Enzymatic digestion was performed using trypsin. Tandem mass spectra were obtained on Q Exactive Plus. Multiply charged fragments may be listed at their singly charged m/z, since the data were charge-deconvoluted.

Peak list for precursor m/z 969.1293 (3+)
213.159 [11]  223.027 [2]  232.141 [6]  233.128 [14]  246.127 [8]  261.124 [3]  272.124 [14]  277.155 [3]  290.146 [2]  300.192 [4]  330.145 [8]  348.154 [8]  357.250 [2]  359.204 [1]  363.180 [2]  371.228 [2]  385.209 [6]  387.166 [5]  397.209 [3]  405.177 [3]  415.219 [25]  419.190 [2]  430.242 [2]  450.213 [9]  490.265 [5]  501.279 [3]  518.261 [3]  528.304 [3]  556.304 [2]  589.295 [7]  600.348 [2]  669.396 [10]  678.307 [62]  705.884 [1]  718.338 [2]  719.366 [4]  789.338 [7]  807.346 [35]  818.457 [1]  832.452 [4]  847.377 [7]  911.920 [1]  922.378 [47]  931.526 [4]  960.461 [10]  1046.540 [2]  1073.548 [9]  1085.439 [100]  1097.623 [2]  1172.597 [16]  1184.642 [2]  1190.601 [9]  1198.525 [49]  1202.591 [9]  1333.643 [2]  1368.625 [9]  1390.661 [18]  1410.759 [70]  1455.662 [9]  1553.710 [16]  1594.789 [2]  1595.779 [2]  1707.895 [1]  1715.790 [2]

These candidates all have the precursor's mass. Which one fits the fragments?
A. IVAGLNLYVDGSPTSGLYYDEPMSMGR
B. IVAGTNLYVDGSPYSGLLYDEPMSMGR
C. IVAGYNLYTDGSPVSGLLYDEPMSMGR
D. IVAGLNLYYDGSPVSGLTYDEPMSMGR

IVAGTNLYVDGSPYSGLLYDEPMSMGR, option B. Totals of matched b and y ions: 8 for A, 19 for B, 12 for C and 8 for D.

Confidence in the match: very strong, 99%
Annotation:
y2: 232.14
y3: 363.18
y4: 450.21
y6: 678.31
y7: 807.35
y8: 922.38
y9: 1085.44
y10: 1198.53
y12: 1368.63
y13: 1455.66
y15: 1715.79
b2: 213.16
b6: 556.30
b7: 669.40
b8: 832.45
b9: 931.53
b10: 1046.54
b12: 1190.60
b16: 1594.79
y7-H2O: 789.34
b12-H2O: 1172.60
internal PY-CO: 233.13
internal PY: 261.12
internal VDG: 272.12
internal LY: 277.16
internal SPY-H2O: 330.15
internal SPY: 348.15
internal SGLL: 371.23
internal GSPY: 405.18
internal NLYV: 490.27
internal PYSGL: 518.26